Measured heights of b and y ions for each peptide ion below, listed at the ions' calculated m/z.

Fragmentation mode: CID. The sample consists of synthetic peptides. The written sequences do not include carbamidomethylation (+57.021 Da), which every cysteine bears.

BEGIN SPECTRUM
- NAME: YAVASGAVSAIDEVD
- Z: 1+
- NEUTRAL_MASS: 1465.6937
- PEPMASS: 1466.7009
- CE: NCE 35
│ m/z │ I(rel) │ label │
│ 549.267 │ 11 │ b6 │
│ 590.267 │ 9 │ y5 │
│ 620.304 │ 30 │ b7 │
│ 661.304 │ 28 │ y6 │
│ 719.372 │ 121 │ b8 │
│ 748.336 │ 47 │ y7 │
│ 806.404 │ 68 │ b9 │
│ 847.404 │ 5 │ y8 │
│ 877.441 │ 116 │ b10 │
│ 918.441 │ 28 │ y9 │
│ 975.463 │ 27 │ y10 │
│ 990.525 │ 334 │ b11 │
│ 1062.495 │ 75 │ y11 │
│ 1105.552 │ 188 │ b12 │
│ 1133.532 │ 59 │ y12 │
│ 1232.600 │ 64 │ y13 │
│ 1234.595 │ 422 │ b13 │
│ 1333.663 │ 999 │ b14 │
END SPECTRUM

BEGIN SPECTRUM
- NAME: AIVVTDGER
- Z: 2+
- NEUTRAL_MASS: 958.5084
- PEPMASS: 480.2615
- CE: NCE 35
│ m/z │ I(rel) │ label │
│ 175.119 │ 24 │ y1 │
│ 185.128 │ 401 │ b2 │
│ 284.197 │ 448 │ b3 │
│ 289.132 │ 1 │ y5 2+ │
│ 304.162 │ 16 │ y2 │
│ 338.667 │ 10 │ y6 2+ │
│ 361.183 │ 238 │ y3 │
│ 383.265 │ 322 │ b4 │
│ 388.201 │ 448 │ y7 2+ │
│ 444.743 │ 18 │ y8 2+ │
│ 476.210 │ 1 │ y4 │
│ 484.313 │ 55 │ b5 │
│ 577.258 │ 766 │ y5 │
│ 599.340 │ 51 │ b6 │
│ 656.361 │ 12 │ b7 │
│ 676.326 │ 851 │ y6 │
│ 775.394 │ 999 │ y7 │
│ 785.404 │ 25 │ b8 │
│ 888.479 │ 1 │ y8 │
END SPECTRUM

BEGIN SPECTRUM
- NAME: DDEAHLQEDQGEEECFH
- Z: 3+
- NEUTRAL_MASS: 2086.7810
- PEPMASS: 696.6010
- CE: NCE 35
│ m/z │ I(rel) │ label │
│ 231.061 │ 25 │ b2 │
│ 232.092 │ 9 │ y3 2+ │
│ 303.145 │ 93 │ y2 │
│ 341.146 │ 88 │ b6 2+ │
│ 360.104 │ 40 │ b3 │
│ 361.134 │ 72 │ y5 2+ │
│ 405.175 │ 28 │ b7 2+ │
│ 425.655 │ 60 │ y6 2+ │
│ 431.141 │ 57 │ b4 │
│ 454.166 │ 135 │ y7 2+ │
│ 463.176 │ 345 │ y3 │
│ 469.696 │ 103 │ b8 2+ │
│ 518.195 │ 239 │ y8 2+ │
│ 527.210 │ 290 │ b9 2+ │
│ 568.200 │ 143 │ b5 │
│ 575.709 │ 164 │ y9 2+ │
│ 591.239 │ 899 │ b10 2+ │
│ 592.218 │ 612 │ y4 │
│ 619.750 │ 512 │ b11 2+ │
│ 640.230 │ 421 │ y10 2+ │
│ 681.284 │ 462 │ b6 │
│ 684.271 │ 488 │ b12 2+ │
│ 704.260 │ 55 │ y11 2+ │
│ 721.261 │ 927 │ y5 │
│ 748.792 │ 418 │ b13 2+ │
│ 809.342 │ 513 │ b7 │
│ 813.314 │ 296 │ b14 2+ │
│ 829.331 │ 150 │ y13 2+ │
│ 850.304 │ 299 │ y6 │
│ 864.850 │ 123 │ y14 2+ │
│ 893.329 │ 89 │ b15 2+ │
│ 907.325 │ 999 │ y7 │
│ 938.385 │ 373 │ b8 │
│ 966.863 │ 200 │ b16 2+ │
│ 986.884 │ 15 │ y16 2+ │
│ 1035.384 │ 135 │ y8 │
│ 1053.412 │ 255 │ b9 │
│ 1150.411 │ 63 │ y9 │
│ 1181.471 │ 165 │ b10 │
│ 1238.492 │ 120 │ b11 │
│ 1279.453 │ 17 │ y10 │
│ 1367.535 │ 30 │ b12 │
│ 1625.620 │ 1 │ b14 │
END SPECTRUM

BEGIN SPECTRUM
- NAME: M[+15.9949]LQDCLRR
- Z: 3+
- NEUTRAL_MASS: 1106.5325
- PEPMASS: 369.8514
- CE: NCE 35
│ m/z │ I(rel) │ label │
│ 166.114 │ 10 │ y2 2+ │
│ 175.119 │ 12 │ y1 │
│ 222.656 │ 17 │ y3 2+ │
│ 261.127 │ 79 │ b2 │
│ 302.671 │ 207 │ y4 2+ │
│ 331.220 │ 3 │ y2 │
│ 360.185 │ 271 │ y5 2+ │
│ 389.185 │ 23 │ b3 │
│ 424.214 │ 999 │ y6 2+ │
│ 444.304 │ 2 │ y3 │
│ 467.218 │ 9 │ b7 2+ │
│ 480.756 │ 282 │ y7 2+ │
│ 504.212 │ 25 │ b4 │
│ 604.335 │ 1 │ y4 │
│ 664.243 │ 2 │ b5 │
│ 719.362 │ 1 │ y5 │
END SPECTRUM

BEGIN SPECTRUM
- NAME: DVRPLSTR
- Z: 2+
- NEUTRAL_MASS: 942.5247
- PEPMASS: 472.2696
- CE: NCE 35
│ m/z │ I(rel) │ label │
│ 175.119 │ 19 │ y1 │
│ 215.103 │ 7 │ b2 │
│ 276.167 │ 2 │ y2 │
│ 287.171 │ 8 │ y5 2+ │
│ 291.174 │ 1 │ b5 2+ │
│ 363.199 │ 6 │ y3 │
│ 365.222 │ 22 │ y6 2+ │
│ 371.204 │ 23 │ b3 │
│ 385.214 │ 5 │ b7 2+ │
│ 414.756 │ 999 │ y7 2+ │
│ 468.257 │ 1 │ b4 │
│ 476.283 │ 2 │ y4 │
│ 573.336 │ 95 │ y5 │
│ 581.341 │ 8 │ b5 │
│ 668.373 │ 4 │ b6 │
│ 729.437 │ 1 │ y6 │
│ 769.420 │ 13 │ b7 │
│ 828.505 │ 1 │ y7 │
END SPECTRUM

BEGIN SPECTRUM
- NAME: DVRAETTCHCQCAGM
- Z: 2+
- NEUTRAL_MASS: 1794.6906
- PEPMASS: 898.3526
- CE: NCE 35
│ m/z │ I(rel) │ label │
│ 278.117 │ 2 │ y3 │
│ 371.204 │ 30 │ b3 │
│ 387.193 │ 1 │ b7 2+ │
│ 432.151 │ 4 │ y7 2+ │
│ 438.148 │ 40 │ y4 │
│ 442.241 │ 15 │ b4 │
│ 467.208 │ 2 │ b8 2+ │
│ 535.738 │ 12 │ b9 2+ │
│ 562.691 │ 3 │ y9 2+ │
│ 566.206 │ 25 │ y5 │
│ 571.283 │ 83 │ b5 │
│ 613.214 │ 7 │ y10 2+ │
│ 615.753 │ 56 │ b10 2+ │
│ 672.331 │ 59 │ b6 │
│ 677.736 │ 5 │ y11 2+ │
│ 679.782 │ 163 │ b11 2+ │
│ 726.237 │ 92 │ y6 │
│ 759.798 │ 312 │ b12 2+ │
│ 773.379 │ 103 │ b7 │
│ 791.305 │ 72 │ y13 2+ │
│ 795.316 │ 347 │ b13 2+ │
│ 823.827 │ 406 │ b14 2+ │
│ 840.839 │ 999 │ y14 2+ │
│ 863.296 │ 149 │ y7 │
│ 933.409 │ 133 │ b8 │
│ 1023.326 │ 107 │ y8 │
│ 1070.468 │ 284 │ b9 │
│ 1124.374 │ 66 │ y9 │
│ 1225.422 │ 89 │ y10 │
│ 1230.499 │ 105 │ b10 │
│ 1354.464 │ 21 │ y11 │
│ 1358.558 │ 82 │ b11 │
│ 1425.501 │ 40 │ y12 │
│ 1518.588 │ 1 │ b12 │
│ 1581.603 │ 2 │ y13 │
│ 1589.625 │ 1 │ b13 │
│ 1646.647 │ 1 │ b14 │
END SPECTRUM

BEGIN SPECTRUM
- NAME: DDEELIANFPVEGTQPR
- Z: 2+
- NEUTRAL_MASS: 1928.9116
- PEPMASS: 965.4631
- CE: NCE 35
│ m/z │ I(rel) │ label │
│ 272.172 │ 20 │ y2 │
│ 360.104 │ 5 │ b3 │
│ 400.230 │ 41 │ y3 │
│ 442.235 │ 1 │ y8 2+ │
│ 489.146 │ 36 │ b4 │
│ 501.278 │ 13 │ y4 │
│ 558.299 │ 145 │ y5 │
│ 572.791 │ 5 │ y10 2+ │
│ 602.230 │ 154 │ b5 │
│ 608.309 │ 1 │ y11 2+ │
│ 664.852 │ 3 │ y12 2+ │
│ 687.342 │ 248 │ y6 │
│ 715.314 │ 230 │ b6 │
│ 721.394 │ 13 │ y13 2+ │
│ 785.915 │ 15 │ y14 2+ │
│ 786.352 │ 181 │ b7 │
│ 786.410 │ 181 │ y7 │
│ 850.436 │ 8 │ y15 2+ │
│ 883.463 │ 999 │ y8 │
│ 900.395 │ 122 │ b8 │
│ 907.950 │ 2 │ y16 2+ │
│ 1030.532 │ 569 │ y9 │
│ 1047.463 │ 498 │ b9 │
│ 1144.516 │ 339 │ b10 │
│ 1144.575 │ 339 │ y10 │
│ 1215.612 │ 577 │ y11 │
│ 1243.584 │ 78 │ b11 │
│ 1328.696 │ 118 │ y12 │
│ 1372.627 │ 66 │ b12 │
│ 1429.648 │ 10 │ b13 │
│ 1441.780 │ 15 │ y13 │
│ 1530.696 │ 35 │ b14 │
│ 1570.822 │ 2 │ y14 │
│ 1658.754 │ 96 │ b15 │
│ 1699.865 │ 1 │ y15 │
│ 1755.807 │ 4 │ b16 │
END SPECTRUM

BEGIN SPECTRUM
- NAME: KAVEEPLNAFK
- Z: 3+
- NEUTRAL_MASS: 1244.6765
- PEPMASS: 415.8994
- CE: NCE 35
│ m/z │ I(rel) │ label │
│ 147.113 │ 29 │ y1 │
│ 183.113 │ 85 │ y3 2+ │
│ 200.139 │ 33 │ b2 │
│ 240.134 │ 58 │ y4 2+ │
│ 279.150 │ 114 │ b5 2+ │
│ 294.181 │ 82 │ y2 │
│ 299.208 │ 65 │ b3 │
│ 327.676 │ 146 │ b6 2+ │
│ 345.203 │ 999 │ y6 2+ │
│ 365.218 │ 117 │ y3 │
│ 384.219 │ 338 │ b7 2+ │
│ 409.724 │ 645 │ y7 2+ │
│ 428.250 │ 133 │ b4 │
│ 441.240 │ 34 │ b8 2+ │
│ 474.245 │ 61 │ y8 2+ │
│ 476.759 │ 67 │ b9 2+ │
│ 479.261 │ 594 │ y4 │
│ 523.779 │ 15 │ y9 2+ │
│ 550.293 │ 48 │ b10 2+ │
│ 557.293 │ 503 │ b5 │
│ 559.298 │ 39 │ y10 2+ │
│ 592.345 │ 66 │ y5 │
│ 654.346 │ 152 │ b6 │
│ 689.398 │ 258 │ y6 │
│ 767.430 │ 23 │ b7 │
│ 818.441 │ 2 │ y7 │
│ 881.473 │ 2 │ b8 │
│ 952.510 │ 9 │ b9 │
END SPECTRUM

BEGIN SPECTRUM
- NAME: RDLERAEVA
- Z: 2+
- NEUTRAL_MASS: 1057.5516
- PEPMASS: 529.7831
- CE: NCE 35
│ m/z │ I(rel) │ label │
│ 189.123 │ 36 │ y2 │
│ 272.135 │ 201 │ b2 │
│ 273.156 │ 17 │ y5 2+ │
│ 318.166 │ 7 │ y3 │
│ 335.685 │ 185 │ b5 2+ │
│ 337.677 │ 3 │ y6 2+ │
│ 371.204 │ 106 │ b6 2+ │
│ 385.219 │ 40 │ b3 │
│ 389.203 │ 7 │ y4 │
│ 435.725 │ 999 │ b7 2+ │
│ 451.733 │ 29 │ y8 2+ │
│ 485.259 │ 555 │ b8 2+ │
│ 514.262 │ 195 │ b4 │
│ 545.304 │ 212 │ y5 │
│ 670.363 │ 29 │ b5 │
│ 674.347 │ 37 │ y6 │
│ 741.400 │ 5 │ b6 │
│ 787.431 │ 330 │ y7 │
│ 870.443 │ 5 │ b7 │
│ 902.458 │ 120 │ y8 │
│ 969.511 │ 2 │ b8 │
END SPECTRUM

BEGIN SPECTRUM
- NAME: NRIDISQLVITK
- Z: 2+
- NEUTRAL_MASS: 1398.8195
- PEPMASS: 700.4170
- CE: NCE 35
│ m/z │ I(rel) │ label │
│ 248.160 │ 234 │ y2 │
│ 271.151 │ 69 │ b2 │
│ 350.193 │ 21 │ b6 2+ │
│ 361.245 │ 300 │ y3 │
│ 384.235 │ 25 │ b3 │
│ 414.222 │ 100 │ b7 2+ │
│ 460.313 │ 157 │ y4 │
│ 470.764 │ 356 │ b8 2+ │
│ 499.262 │ 549 │ b4 │
│ 520.298 │ 179 │ b9 2+ │
│ 565.345 │ 2 │ y10 2+ │
│ 573.397 │ 77 │ y5 │
│ 576.840 │ 24 │ b10 2+ │
│ 612.346 │ 183 │ b5 │
│ 627.364 │ 127 │ b11 2+ │
│ 643.396 │ 25 │ y11 2+ │
│ 788.488 │ 119 │ y7 │
│ 827.437 │ 331 │ b7 │
│ 901.572 │ 302 │ y8 │
│ 940.521 │ 514 │ b8 │
│ 1016.599 │ 58 │ y9 │
│ 1039.589 │ 999 │ b9 │
│ 1129.683 │ 53 │ y10 │
│ 1152.674 │ 698 │ b10 │
│ 1253.721 │ 157 │ b11 │
END SPECTRUM

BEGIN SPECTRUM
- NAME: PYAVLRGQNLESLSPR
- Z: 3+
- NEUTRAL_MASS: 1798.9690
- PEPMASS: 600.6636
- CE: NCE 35
│ m/z │ I(rel) │ label │
│ 175.119 │ 2 │ y1 │
│ 180.106 │ 1 │ y3 2+ │
│ 261.123 │ 63 │ b2 │
│ 272.172 │ 9 │ y2 │
│ 280.164 │ 1 │ y5 2+ │
│ 332.160 │ 50 │ b3 │
│ 350.711 │ 9 │ b6 2+ │
│ 359.204 │ 29 │ y3 │
│ 379.221 │ 1 │ b7 2+ │
│ 401.227 │ 2 │ y7 2+ │
│ 431.229 │ 24 │ b4 │
│ 443.251 │ 14 │ b8 2+ │
│ 458.248 │ 3 │ y8 2+ │
│ 472.288 │ 26 │ y4 │
│ 500.272 │ 68 │ b9 2+ │
│ 522.278 │ 3 │ y9 2+ │
│ 544.313 │ 22 │ b5 │
│ 550.788 │ 7 │ y10 2+ │
│ 556.814 │ 48 │ b10 2+ │
│ 559.320 │ 123 │ y5 │
│ 621.336 │ 59 │ b11 2+ │
│ 628.839 │ 46 │ y11 2+ │
│ 664.852 │ 26 │ b12 2+ │
│ 685.381 │ 179 │ y12 2+ │
│ 688.362 │ 115 │ y6 │
│ 700.414 │ 17 │ b6 │
│ 721.394 │ 10 │ b13 2+ │
│ 734.915 │ 208 │ y13 2+ │
│ 757.436 │ 6 │ b7 │
│ 764.910 │ 5 │ b14 2+ │
│ 770.434 │ 999 │ y14 2+ │
│ 801.446 │ 20 │ y7 │
│ 813.436 │ 4 │ b15 2+ │
│ 851.965 │ 285 │ y15 2+ │
│ 885.494 │ 15 │ b8 │
│ 915.489 │ 11 │ y8 │
│ 999.537 │ 13 │ b9 │
│ 1043.548 │ 1 │ y9 │
│ 1100.569 │ 6 │ y10 │
│ 1112.621 │ 5 │ b10 │
│ 1241.664 │ 2 │ b11 │
│ 1328.696 │ 1 │ b12 │
│ 1468.823 │ 1 │ y13 │
│ 1528.812 │ 1 │ b14 │
END SPECTRUM

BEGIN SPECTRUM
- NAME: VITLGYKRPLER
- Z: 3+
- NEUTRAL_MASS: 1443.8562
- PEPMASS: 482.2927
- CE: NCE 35
│ m/z │ I(rel) │ label │
│ 152.584 │ 1 │ y2 2+ │
│ 175.119 │ 10 │ y1 │
│ 209.126 │ 1 │ y3 2+ │
│ 213.160 │ 54 │ b2 │
│ 304.162 │ 1 │ y2 │
│ 314.207 │ 23 │ b3 │
│ 335.703 │ 7 │ y5 2+ │
│ 388.239 │ 2 │ b7 2+ │
│ 399.751 │ 9 │ y6 2+ │
│ 417.246 │ 6 │ y3 │
│ 427.292 │ 4 │ b4 │
│ 466.290 │ 19 │ b8 2+ │
│ 509.793 │ 121 │ y8 2+ │
│ 514.298 │ 18 │ y4 │
│ 566.335 │ 90 │ y9 2+ │
│ 571.358 │ 1 │ b10 2+ │
│ 616.859 │ 999 │ y10 2+ │
│ 635.880 │ 16 │ b11 2+ │
│ 647.376 │ 1 │ b6 │
│ 670.399 │ 1 │ y5 │
│ 673.401 │ 76 │ y11 2+ │
│ 775.471 │ 1 │ b7 │
│ 798.494 │ 1 │ y6 │
END SPECTRUM

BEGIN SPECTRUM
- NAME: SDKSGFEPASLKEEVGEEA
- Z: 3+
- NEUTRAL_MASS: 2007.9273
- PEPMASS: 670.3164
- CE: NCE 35
│ m/z │ I(rel) │ label │
│ 203.066 │ 1 │ b2 │
│ 219.098 │ 34 │ y2 │
│ 238.111 │ 1 │ b5 2+ │
│ 311.645 │ 3 │ b6 2+ │
│ 331.161 │ 14 │ b3 │
│ 348.140 │ 7 │ y3 │
│ 376.167 │ 9 │ b7 2+ │
│ 405.162 │ 78 │ y4 │
│ 418.193 │ 6 │ b4 │
│ 424.693 │ 17 │ b8 2+ │
│ 445.709 │ 7 │ y8 2+ │
│ 460.211 │ 40 │ b9 2+ │
│ 475.215 │ 5 │ b5 │
│ 502.251 │ 14 │ y9 2+ │
│ 503.727 │ 26 │ b10 2+ │
│ 504.230 │ 91 │ y5 │
│ 545.767 │ 21 │ y10 2+ │
│ 560.269 │ 67 │ b11 2+ │
│ 581.285 │ 27 │ y11 2+ │
│ 622.283 │ 18 │ b6 │
│ 624.317 │ 111 │ b12 2+ │
│ 629.812 │ 97 │ y12 2+ │
│ 633.273 │ 55 │ y6 │
│ 688.838 │ 27 │ b13 2+ │
│ 694.333 │ 11 │ y13 2+ │
│ 751.326 │ 106 │ b7 │
│ 753.360 │ 298 │ b14 2+ │
│ 762.315 │ 63 │ y7 │
│ 767.867 │ 28 │ y14 2+ │
│ 796.378 │ 16 │ y15 2+ │
│ 802.894 │ 960 │ b15 2+ │
│ 831.404 │ 97 │ b16 2+ │
│ 839.894 │ 47 │ y16 2+ │
│ 848.378 │ 14 │ b8 │
│ 890.410 │ 44 │ y8 │
│ 895.926 │ 999 │ b17 2+ │
│ 903.941 │ 26 │ y17 2+ │
│ 919.416 │ 26 │ b9 │
│ 960.447 │ 285 │ b18 2+ │
│ 961.455 │ 99 │ y18 2+ │
│ 1003.494 │ 19 │ y9 │
│ 1006.448 │ 13 │ b10 │
│ 1090.526 │ 23 │ y10 │
│ 1119.532 │ 12 │ b11 │
│ 1161.563 │ 3 │ y11 │
│ 1247.627 │ 1 │ b12 │
│ 1258.616 │ 3 │ y12 │
│ 1387.659 │ 1 │ y13 │
│ 1534.727 │ 1 │ y14 │
END SPECTRUM

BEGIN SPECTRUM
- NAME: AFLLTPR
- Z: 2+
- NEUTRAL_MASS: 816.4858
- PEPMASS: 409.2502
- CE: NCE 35
│ m/z │ I(rel) │ label │
│ 175.119 │ 8 │ y1 │
│ 219.113 │ 483 │ b2 │
│ 272.172 │ 86 │ y2 │
│ 300.197 │ 164 │ y5 2+ │
│ 332.197 │ 446 │ b3 │
│ 373.219 │ 497 │ y3 │
│ 445.281 │ 260 │ b4 │
│ 486.303 │ 711 │ y4 │
│ 546.329 │ 55 │ b5 │
│ 599.388 │ 999 │ y5 │
│ 643.381 │ 2 │ b6 │
│ 746.456 │ 3 │ y6 │
END SPECTRUM